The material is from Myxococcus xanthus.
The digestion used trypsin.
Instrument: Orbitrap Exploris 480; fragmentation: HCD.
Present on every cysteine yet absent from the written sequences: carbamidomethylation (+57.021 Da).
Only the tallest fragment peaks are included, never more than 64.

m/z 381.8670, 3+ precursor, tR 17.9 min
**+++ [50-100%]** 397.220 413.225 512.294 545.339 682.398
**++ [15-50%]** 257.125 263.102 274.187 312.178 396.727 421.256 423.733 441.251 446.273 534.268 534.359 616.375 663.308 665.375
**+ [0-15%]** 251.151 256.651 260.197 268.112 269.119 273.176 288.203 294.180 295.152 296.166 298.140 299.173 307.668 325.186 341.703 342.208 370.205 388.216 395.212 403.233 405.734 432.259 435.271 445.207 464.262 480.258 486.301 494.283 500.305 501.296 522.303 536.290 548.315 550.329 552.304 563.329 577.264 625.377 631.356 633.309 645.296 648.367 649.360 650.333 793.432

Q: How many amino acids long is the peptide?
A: 10 residues long.

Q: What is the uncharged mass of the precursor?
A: In daltons, 1142.579, from (m/z − 1.00728) × 3.

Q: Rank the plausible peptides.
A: DFAQGLVTHR, secure, 99%

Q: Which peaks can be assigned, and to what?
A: y6 = 682.398 | y3 = 413.225 | y4 = 512.294 | y7-NH3++ = 397.220 | y7-H2O++ = 396.727 | b2 = 263.102 | y2 = 312.178 | y8++ = 441.251 | internal AQG = 257.125 | y6-NH3 = 665.375 | y4++ = 256.651 | y7++ = 405.734 | y5 = 625.377 | y6++ = 341.703 | y7-NH3 = 793.432 | internal QGL = 299.173 | y4-H2O = 494.283 | y2-NH3 = 295.152 | internal AQGL = 370.205 | y3-H2O = 395.212